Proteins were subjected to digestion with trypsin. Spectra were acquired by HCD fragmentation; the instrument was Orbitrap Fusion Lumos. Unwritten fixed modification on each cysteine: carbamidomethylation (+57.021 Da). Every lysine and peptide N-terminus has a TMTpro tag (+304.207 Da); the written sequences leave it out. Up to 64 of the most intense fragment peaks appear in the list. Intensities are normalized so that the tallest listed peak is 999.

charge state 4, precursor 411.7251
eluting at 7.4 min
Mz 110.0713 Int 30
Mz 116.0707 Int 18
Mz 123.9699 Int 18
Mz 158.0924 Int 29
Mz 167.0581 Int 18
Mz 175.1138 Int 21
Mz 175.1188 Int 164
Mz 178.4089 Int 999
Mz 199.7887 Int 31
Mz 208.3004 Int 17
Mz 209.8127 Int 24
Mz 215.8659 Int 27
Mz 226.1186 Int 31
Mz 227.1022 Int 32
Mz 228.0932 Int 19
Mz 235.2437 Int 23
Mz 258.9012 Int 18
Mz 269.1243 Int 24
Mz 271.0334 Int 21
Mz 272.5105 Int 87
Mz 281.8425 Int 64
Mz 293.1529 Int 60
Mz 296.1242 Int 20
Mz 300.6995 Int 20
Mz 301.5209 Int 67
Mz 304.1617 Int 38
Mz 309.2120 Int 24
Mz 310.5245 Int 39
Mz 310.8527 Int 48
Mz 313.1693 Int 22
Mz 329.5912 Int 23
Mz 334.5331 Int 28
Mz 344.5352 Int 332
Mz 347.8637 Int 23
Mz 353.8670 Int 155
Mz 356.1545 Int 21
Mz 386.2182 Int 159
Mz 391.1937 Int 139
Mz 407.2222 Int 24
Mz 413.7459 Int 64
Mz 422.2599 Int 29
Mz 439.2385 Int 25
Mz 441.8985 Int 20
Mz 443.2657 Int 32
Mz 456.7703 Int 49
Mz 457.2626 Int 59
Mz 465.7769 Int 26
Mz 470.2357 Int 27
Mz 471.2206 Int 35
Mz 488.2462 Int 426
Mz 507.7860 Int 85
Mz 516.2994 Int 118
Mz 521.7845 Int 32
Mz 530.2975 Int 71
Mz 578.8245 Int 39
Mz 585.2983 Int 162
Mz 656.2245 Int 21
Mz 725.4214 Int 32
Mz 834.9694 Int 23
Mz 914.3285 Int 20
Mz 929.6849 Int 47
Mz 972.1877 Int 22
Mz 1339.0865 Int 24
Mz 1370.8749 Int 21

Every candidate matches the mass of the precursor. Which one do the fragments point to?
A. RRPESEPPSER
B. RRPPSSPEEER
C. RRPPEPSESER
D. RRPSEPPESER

A: RRPESEPPSER. Ion matches (b and y): 15 for A, 3 for B, 4 for C and 6 for D.

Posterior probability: 99%
Peaks accounted for:
ion	m/z
y4	488.2462
y1	175.1188
y5	585.2983
b7 3+	386.2182
b6 3+	353.8670
y3	391.1937
b6 2+	530.2975
b4 3+	281.8425
b4-NH3 2+	413.7459
y5 2+	293.1529
b5-NH3 2+	457.2626
b5-H2O 2+	456.7703
b5 3+	310.8527
b7 2+	578.8245
y2	304.1617
y4-NH3	471.2206
b6-NH3 2+	521.7845
internal-PE	227.1022
b4 2+	422.2599
y1-NH3	158.0924
y4-H2O	470.2357
b5 2+	465.7769
p-H2O 4+	407.2222
b2 2+	309.2120
b2-NH3 2+	300.6995